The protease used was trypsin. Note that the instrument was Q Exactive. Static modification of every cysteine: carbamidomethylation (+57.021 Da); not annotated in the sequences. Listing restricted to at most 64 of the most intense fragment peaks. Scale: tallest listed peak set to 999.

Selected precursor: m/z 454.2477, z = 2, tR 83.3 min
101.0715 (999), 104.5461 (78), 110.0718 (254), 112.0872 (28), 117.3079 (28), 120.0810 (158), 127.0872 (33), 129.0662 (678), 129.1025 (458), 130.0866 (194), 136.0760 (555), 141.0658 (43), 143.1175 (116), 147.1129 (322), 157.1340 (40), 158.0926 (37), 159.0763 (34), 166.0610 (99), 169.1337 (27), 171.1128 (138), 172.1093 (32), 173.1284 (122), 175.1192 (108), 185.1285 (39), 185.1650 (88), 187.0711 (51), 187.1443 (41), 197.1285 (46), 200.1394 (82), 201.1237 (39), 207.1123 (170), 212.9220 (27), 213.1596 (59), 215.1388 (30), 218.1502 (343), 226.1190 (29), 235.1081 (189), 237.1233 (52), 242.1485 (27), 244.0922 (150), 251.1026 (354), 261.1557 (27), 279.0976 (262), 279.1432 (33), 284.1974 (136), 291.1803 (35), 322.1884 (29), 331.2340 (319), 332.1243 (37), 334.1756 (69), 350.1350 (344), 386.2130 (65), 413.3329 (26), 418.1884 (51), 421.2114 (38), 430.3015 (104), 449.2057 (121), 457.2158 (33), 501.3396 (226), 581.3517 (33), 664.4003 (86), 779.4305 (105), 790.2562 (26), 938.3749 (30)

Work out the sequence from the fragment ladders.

The precursor's neutral mass is 906.481 Da, given m/z 454.2477 and charge 2+.

y ladder, read from the C-terminal end, beginning with water plus a proton (19.018):
y1 147.1129: +128.0951 = K
y2 218.1502: +71.0373 = A
y3 331.2340: +113.0838 = L/I
y4 430.3015: +99.0675 = V
y5 501.3396: +71.0381 = A
y6 664.4003: +163.0607 = Y
y7 779.4305: +115.0302 = D
Delta mass, final y ion to intact peptide (MH+): 128.06 = a mass that would fit Q, or A + G

Reading the b ions from the N-terminus, with a proton (1.007) as the start:
b? 129.0662: +128.0589 = a mass that would fit Q, or A + G
b? 244.0922: +115.0260 = D

So far the sequence reads [gap 128.0589]DYAVLAK, with masses in place of the unread parts. Each L may be isoleucine.

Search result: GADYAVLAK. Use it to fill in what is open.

128.0589 = GA (calculated 128.059)
Total: 906.481 Da calculated, 906.481 Da from the precursor.

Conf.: near certain, 99%
Fragment matches: 101.0715 = a2, 129.0662 = b2, 129.1025 = y1-H2O, 130.0866 = y1-NH3, 136.0760 = Imm-Y, 143.1175 = internal AV-CO, 147.1129 = y1, 157.1340 = internal LA-CO, 159.0763 = internal AD-CO, 171.1128 = internal AV, 185.1285 = internal LA, 185.1650 = internal VL-CO, 187.0711 = internal AD, 200.1394 = y2-H2O, 201.1237 = y2-NH3, 207.1123 = internal YA-CO, 213.1596 = internal VL, 218.1502 = y2, 235.1081 = internal YA, 244.0922 = b3, 251.1026 = internal DY-CO, 279.0976 = internal DY, 284.1974 = internal AVL, 331.2340 = y3, 334.1756 = internal YAV, 350.1350 = internal ADY, 430.3015 = y4, 449.2057 = internal DYAV, 501.3396 = y5, 664.4003 = y6, 779.4305 = y7